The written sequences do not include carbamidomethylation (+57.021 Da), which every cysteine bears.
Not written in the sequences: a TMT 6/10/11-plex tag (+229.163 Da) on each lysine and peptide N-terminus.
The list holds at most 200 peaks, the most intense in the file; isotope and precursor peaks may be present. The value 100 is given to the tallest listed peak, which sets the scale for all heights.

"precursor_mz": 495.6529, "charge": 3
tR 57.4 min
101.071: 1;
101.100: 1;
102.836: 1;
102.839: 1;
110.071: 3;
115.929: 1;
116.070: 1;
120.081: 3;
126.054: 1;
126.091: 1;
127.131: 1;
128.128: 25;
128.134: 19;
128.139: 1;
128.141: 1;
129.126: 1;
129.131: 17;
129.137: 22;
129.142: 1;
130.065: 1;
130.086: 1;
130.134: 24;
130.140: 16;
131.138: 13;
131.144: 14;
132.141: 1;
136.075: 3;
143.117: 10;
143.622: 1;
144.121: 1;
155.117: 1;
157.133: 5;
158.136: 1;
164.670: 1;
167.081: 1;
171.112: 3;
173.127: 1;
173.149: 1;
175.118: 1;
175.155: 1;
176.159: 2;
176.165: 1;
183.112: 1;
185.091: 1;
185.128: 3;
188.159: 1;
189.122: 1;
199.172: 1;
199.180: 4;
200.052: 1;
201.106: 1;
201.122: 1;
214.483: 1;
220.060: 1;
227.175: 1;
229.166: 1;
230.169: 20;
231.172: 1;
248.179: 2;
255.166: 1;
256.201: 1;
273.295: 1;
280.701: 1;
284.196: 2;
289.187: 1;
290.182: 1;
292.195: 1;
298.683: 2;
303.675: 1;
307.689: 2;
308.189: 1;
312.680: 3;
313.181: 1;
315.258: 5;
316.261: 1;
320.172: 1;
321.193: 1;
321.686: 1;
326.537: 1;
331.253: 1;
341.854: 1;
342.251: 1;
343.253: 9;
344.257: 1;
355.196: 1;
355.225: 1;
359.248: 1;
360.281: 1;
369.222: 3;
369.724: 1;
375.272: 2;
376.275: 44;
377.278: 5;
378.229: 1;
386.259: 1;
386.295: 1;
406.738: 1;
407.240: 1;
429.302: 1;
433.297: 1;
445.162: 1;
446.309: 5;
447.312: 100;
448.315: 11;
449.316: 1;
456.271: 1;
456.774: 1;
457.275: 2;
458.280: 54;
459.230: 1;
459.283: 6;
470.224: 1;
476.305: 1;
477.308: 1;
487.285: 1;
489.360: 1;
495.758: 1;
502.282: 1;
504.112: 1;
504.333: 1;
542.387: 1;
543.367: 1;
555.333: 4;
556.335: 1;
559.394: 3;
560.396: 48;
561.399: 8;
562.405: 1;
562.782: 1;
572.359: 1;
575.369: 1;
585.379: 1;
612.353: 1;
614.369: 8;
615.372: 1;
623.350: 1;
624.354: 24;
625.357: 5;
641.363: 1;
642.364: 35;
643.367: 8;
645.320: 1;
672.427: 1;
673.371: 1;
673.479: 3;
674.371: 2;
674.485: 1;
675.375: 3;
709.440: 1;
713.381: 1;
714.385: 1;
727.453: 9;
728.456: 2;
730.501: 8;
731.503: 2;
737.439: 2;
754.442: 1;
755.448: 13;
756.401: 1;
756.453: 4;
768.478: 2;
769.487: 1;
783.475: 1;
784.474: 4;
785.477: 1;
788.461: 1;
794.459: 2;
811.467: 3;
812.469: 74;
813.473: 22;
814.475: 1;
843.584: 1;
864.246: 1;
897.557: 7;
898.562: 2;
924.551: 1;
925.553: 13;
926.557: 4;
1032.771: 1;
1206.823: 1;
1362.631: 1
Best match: IDPSLGIIAK 99%
PTMs: only the fixed ones
Molecular formula: C63[13C]8H123N13[15N]2O18
Matched intensity: 90%
Bond coverage: 9 of 9
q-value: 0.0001
Protein match: Carnitine O-palmitoyltransferase 1, liver isoform (CPT1A, P50416)
Species: Homo sapiens
Order not fixed by the main ion series: none
Ion assignments:
tag reporter 127.131
tag reporter 128.128
tag reporter 128.134
tag reporter 128.139
tag reporter 128.141
tag reporter 129.126
tag reporter 129.131
tag reporter 129.137
tag reporter 129.142
tag reporter 130.134
tag reporter 130.140
tag reporter 131.138
tag reporter 131.144
tag reporter M+1 132.141
LG-CO internal 143.117
LG-CO internal M+1 144.121
IA-CO internal 157.133
IA-CO internal M+1 158.136
PS-H2O internal 167.081
LG internal 171.112
SL-CO internal 173.127
SL-H2O internal 183.112
PS internal 185.091
IA internal 185.128
II-CO internal 199.180
SL internal 201.122
II internal 227.175
whole tag 230.169
whole tag M+1 231.172
y3++ 280.701
LGI internal 284.196
a1 315.258
a1 M+1 316.261
b1 343.253
b1 M+1 344.257
PSLG internal 355.196
y1-NH3 359.248
y1 376.275
y1 M+1 377.278
y2-H2O 429.302
y2 447.312
y2 M+1 448.315
y2 M+2 449.316
b2 458.280
b2 M+1 459.283
y3-H2O 542.387
y3-NH3 543.367
b3 555.333
b3 M+1 556.335
y3 560.396
y3 M+1 561.399
y3 M+2 562.405
a4 614.369
a4 M+1 615.372
b4-H2O 624.354
b4-H2O M+1 625.357
b4 642.364
b4 M+1 643.367
y4 673.479
y4 M+1 674.485
a5 727.453
a5 M+1 728.456
y5 730.501
y5 M+1 731.503
b5-H2O 737.439
b5 755.448
b5 M+1 756.453
a6 784.474
a6 M+1 785.477
b6-H2O 794.459
b6 812.469
b6 M+1 813.473
b6 M+2 814.475
y6 843.584
a7 897.557
a7 M+1 898.562
b7 925.553
b7 M+1 926.557

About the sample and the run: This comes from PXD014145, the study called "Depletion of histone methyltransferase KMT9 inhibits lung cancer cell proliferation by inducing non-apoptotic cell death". The material is from Homo sapiens. The study asks what the histone methyltransferase KMT9 does in lung cancer cells. A549 lung adenocarcinoma cells were transfected with control siRNA or siRNA against KMT9alpha (4 replicates each), and proteomes were compared by TMT multiplexing alongside RNA-Seq and functional assays. Sample conditions: strain: A549; material: cells; time: 3 days after transfection; medium: DMEM with 10% fetal calf serum; mixed conditions: siControl and siKMT9alpha knock-down, 4 replicates each. The proteins underwent trypsin digestion. Instrument and fragmentation method: Q Exactive, HCD.